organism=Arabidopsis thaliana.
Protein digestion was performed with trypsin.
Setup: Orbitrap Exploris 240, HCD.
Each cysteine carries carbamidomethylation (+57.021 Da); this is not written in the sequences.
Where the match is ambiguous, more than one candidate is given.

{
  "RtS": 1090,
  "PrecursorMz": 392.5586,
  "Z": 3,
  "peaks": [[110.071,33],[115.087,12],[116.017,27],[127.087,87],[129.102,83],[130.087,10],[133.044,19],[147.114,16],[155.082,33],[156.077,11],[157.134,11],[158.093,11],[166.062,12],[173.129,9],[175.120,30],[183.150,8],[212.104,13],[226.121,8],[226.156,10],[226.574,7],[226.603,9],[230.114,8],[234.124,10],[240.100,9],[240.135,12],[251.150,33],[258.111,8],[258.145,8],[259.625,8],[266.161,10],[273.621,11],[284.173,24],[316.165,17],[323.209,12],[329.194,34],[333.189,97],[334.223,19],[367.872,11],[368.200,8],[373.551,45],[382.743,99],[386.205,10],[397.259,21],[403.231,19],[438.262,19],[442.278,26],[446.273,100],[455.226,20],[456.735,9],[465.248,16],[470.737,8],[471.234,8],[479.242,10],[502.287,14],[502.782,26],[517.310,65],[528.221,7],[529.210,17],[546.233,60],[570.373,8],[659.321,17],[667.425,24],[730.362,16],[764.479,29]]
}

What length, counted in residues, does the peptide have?
Peptide length = 11 residues.

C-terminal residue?
Arginine, R.

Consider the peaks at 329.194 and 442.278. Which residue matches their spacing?
For a gap of 113.084, the match is leucine or isoleucine (L/I), with residue mass 113.084.

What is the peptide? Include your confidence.
GPQEPPKLGPR - secure

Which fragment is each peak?
m/z 127.09: a2
m/z 155.08: b2
m/z 158.09: y1-17
m/z 175.12: y1
m/z 323.21: internal PPK
m/z 329.19: y3
m/z 373.55: y10^3
m/z 382.74: y7^2
m/z 438.26: y8-18^2
m/z 442.28: y4
m/z 502.29: y9-18^2
m/z 502.78: y9-17^2
m/z 570.37: y5
m/z 667.43: y6
m/z 764.48: y7
Another precursor seems to contribute: KEQCLALGTR (3+, m/z 392.55): b2 258.15, y3 333.19, b3 386.21, y4 446.27, y5 517.31, b4 546.23, b5 659.32